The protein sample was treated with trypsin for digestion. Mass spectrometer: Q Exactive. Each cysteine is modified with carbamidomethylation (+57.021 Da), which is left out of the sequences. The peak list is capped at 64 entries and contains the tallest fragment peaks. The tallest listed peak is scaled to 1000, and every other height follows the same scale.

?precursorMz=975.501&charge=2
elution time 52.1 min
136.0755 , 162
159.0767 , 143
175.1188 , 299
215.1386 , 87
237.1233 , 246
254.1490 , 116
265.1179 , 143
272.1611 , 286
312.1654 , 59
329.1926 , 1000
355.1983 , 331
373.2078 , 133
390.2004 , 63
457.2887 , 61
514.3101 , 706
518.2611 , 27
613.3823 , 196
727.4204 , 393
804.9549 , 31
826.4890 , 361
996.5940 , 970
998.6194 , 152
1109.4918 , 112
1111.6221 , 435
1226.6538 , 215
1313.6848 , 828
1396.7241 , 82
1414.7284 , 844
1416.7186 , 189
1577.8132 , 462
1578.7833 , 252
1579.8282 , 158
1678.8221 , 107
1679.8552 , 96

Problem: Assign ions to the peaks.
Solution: 175.1188 y1 +R, 329.1926 y3 +PG, 457.2887 y4 +K, 514.3101 y5 +G, 613.3823 y6 +V, 727.4204 y7 +N, 826.4890 y8 +V, 996.5940 y10 +GL, 1111.6221 y11 +D, 1226.6538 y12 +D, 1313.6848 y13 +S, 1414.7284 y14 +T, 159.0767 b2 +TG, 272.1611 b3 +L, 373.2078 b4 +T, 312.1654 y3-NH3, 1396.7241 y14-H2O, 254.1490 b3-H2O, 355.1983 b4-H2O, 518.2611 b5-H2O, 215.1386 LT internal, 237.1233 TY-CO internal, 265.1179 TY internal, 136.0755 Imm-Y

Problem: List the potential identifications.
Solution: TGLTYTSDDGLVNVGKPGR
Conf.: 0.99
Lower-ranked matches: none found

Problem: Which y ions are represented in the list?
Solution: y1, y3, y4, y5, y6, y7, y8, y10, y11, y12, y13 and y14.